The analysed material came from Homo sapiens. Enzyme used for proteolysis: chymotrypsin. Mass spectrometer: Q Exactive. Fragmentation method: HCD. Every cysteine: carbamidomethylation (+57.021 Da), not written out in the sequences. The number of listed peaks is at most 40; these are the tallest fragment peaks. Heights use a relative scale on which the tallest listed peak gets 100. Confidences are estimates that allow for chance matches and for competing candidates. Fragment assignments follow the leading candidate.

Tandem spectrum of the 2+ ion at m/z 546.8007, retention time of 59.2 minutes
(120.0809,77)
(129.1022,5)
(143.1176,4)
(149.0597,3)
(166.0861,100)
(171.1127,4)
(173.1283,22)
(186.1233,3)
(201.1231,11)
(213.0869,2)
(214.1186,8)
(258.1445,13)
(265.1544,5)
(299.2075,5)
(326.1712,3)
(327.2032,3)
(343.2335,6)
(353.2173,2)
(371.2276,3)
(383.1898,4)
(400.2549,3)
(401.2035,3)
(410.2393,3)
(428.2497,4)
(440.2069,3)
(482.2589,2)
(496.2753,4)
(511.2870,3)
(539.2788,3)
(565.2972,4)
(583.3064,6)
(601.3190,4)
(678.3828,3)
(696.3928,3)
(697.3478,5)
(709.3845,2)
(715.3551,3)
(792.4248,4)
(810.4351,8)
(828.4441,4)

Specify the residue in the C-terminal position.
Phenylalanine (F).

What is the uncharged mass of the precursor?
Multiplying (m/z − 1.00728) by 2 gives a neutral mass of 1091.587 Da.

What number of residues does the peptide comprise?
The peptide is 11 residues long.

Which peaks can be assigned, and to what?
120.0809 = imm F, 143.1176 = int LG-CO, 166.0861 = y1, 171.1127 = int LG, 173.1283 = a2, 201.1231 = b2, 214.1186 = int GGV, 258.1445 = b3, 265.1544 = y2, 327.2032 = int LGGV, 343.2335 = a4, 353.2173 = b4-H2O, 371.2276 = b4, 401.2035 = int GIET, 482.2589 = b5-H2O, 583.3064 = b6-H2O, 601.3190 = b6, 696.3928 = b7-H2O, 810.4351 = b9-H2O, 828.4441 = b9

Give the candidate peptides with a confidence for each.
1. SLGIETLGGVF (firm, 99%)

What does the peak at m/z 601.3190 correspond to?
What appears at m/z 601.3190 is b6, namely the first 6 residues (SLGIET), charge 1+.

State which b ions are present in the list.
b2, b3, b4, b6 and b9.

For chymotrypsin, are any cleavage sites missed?
2 missed: after L2 and L7.